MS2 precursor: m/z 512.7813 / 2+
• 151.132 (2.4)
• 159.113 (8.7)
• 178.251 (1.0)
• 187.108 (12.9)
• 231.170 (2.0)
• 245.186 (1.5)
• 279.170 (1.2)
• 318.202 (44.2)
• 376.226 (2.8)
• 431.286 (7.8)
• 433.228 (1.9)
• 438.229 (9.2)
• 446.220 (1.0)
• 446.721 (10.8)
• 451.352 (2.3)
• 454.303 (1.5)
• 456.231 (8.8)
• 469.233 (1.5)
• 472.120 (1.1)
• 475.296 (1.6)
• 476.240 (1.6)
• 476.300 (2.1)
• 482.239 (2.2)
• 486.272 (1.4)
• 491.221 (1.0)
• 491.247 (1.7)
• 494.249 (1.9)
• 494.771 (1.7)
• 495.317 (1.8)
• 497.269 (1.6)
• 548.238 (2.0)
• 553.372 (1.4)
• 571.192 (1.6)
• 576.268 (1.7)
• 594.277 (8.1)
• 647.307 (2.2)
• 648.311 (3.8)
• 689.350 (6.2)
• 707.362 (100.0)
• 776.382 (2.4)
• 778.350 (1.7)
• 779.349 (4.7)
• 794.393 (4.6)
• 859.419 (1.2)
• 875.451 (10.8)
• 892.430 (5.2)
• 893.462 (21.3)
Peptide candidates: {"TTYDLLSVI": "75%", "TYTDLLSVI": "5%", "TYEVTLSVI": "5%"}
Different peptides fit this precursor.
Ions assigned (first sequence):
m/z 231.170: y2
m/z 318.202: y3
m/z 431.286: y4
m/z 594.277: b5
m/z 707.362: b6
m/z 794.393: b7
m/z 893.462: b8
m/z 576.268: b5-H2O
m/z 689.350: b6-H2O
m/z 776.382: b7-H2O
m/z 875.451: b8-H2O
m/z 159.113: int. SV-CO
m/z 187.108: int. SV

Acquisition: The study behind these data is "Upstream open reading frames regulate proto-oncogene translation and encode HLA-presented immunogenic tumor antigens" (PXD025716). Taxonomy: Homo sapiens. Sample details: material: CD34-enriched hematopoietic progenitor cells from mobilized blood; clinical group: benign (no hematological malignancy); extract: HLA class I peptides (W6/32 immunoaffinity); method: nano-LC-MS/MS, Orbitrap Fusion Lumos, CID, positive. No protease digestion was performed before the peptides were measured. Fragmented using CID.